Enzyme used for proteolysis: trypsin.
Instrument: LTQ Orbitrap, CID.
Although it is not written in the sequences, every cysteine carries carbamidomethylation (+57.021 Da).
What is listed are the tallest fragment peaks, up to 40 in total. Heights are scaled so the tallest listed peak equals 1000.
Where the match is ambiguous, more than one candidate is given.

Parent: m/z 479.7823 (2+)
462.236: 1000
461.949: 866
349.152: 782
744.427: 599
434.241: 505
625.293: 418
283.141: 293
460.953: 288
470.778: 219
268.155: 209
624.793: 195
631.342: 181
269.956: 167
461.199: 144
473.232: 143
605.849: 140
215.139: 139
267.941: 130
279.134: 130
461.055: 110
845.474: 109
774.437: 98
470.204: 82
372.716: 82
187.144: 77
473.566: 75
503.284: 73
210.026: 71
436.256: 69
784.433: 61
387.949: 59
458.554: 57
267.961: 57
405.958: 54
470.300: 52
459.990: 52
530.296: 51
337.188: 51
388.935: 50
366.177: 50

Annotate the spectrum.
a2 = 187.144 | b2 = 215.139 | y6(2+) = 372.716 | prec-18(2+) = 470.778 | y4 = 503.284 | y5 = 631.342 | y6 = 744.427 | y7 = 845.474

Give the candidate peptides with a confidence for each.
- ITIQDIQK (high)

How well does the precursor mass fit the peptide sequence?
Taking 479.7820 as the calculated m/z, the error equals +0.6 ppm.

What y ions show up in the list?
y4, y5, y6 and y7.